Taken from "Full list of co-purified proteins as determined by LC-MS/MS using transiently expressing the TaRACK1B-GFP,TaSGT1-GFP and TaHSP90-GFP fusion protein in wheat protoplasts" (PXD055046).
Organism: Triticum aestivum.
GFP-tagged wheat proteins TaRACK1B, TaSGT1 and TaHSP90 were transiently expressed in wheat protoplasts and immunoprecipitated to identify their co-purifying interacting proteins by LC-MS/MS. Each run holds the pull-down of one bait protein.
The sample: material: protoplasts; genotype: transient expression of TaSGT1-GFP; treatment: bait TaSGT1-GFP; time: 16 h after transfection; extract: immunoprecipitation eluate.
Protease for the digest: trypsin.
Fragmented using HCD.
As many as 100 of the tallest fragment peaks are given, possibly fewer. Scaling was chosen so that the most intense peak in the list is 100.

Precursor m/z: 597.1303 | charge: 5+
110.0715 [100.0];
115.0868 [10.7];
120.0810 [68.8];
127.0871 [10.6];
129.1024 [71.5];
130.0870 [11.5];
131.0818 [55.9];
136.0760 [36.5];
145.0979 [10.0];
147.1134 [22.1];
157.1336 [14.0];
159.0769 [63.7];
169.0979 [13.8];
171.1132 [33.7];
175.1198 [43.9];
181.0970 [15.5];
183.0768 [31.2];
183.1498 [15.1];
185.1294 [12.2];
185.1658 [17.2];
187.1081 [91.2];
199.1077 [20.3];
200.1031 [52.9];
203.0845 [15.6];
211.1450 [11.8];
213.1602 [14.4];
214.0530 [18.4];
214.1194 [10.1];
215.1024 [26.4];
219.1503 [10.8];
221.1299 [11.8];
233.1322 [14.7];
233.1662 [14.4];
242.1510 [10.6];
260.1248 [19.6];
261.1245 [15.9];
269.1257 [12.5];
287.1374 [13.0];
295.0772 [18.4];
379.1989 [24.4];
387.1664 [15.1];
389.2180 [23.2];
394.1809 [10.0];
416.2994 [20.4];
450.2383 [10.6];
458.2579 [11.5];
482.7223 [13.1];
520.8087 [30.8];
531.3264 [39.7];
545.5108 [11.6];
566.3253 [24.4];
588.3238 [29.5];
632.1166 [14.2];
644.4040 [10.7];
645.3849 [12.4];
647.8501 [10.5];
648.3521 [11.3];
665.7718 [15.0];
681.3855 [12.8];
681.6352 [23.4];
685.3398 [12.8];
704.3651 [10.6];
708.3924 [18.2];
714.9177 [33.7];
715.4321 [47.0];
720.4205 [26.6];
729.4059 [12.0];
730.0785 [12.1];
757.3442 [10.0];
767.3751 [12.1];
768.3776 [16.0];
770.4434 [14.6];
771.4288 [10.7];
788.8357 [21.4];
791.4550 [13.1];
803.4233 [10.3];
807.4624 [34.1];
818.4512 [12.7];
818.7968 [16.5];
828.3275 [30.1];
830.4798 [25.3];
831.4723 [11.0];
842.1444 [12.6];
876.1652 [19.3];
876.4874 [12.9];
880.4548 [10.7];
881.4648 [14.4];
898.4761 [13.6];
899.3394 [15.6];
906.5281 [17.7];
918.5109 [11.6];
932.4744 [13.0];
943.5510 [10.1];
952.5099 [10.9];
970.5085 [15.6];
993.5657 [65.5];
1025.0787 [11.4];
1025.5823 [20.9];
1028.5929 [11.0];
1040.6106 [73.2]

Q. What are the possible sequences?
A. SATPTAGPLHGIALHEPYKPLDAIDLKR
Confidence: 0.99

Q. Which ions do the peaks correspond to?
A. 110.0715 [imm. H] | 131.0818 [a2] | 136.0760 [imm. Y] | 159.0769 [b2] | 175.1198 [y1] | 242.1510 [internal GIA] | 260.1248 [b3] | 389.2180 [internal PYK] | 416.2994 [y3] | 520.8087 [y9^2+] | 531.3264 [y4] | 644.4040 [y5] | 714.9177 [y12^2+] | 715.4321 [y6] | 729.4059 [y19^3+] | 770.4434 [y13-18^2+] | 818.4512 [y22^3+] | 830.4798 [y7] | 842.1444 [y23^3+] | 898.4761 [b18-18^2+] | 943.5510 [y8] | 1025.0787 [y18^2+] | 1025.5823 [y18^2+ 13C] | 1040.6106 [y9]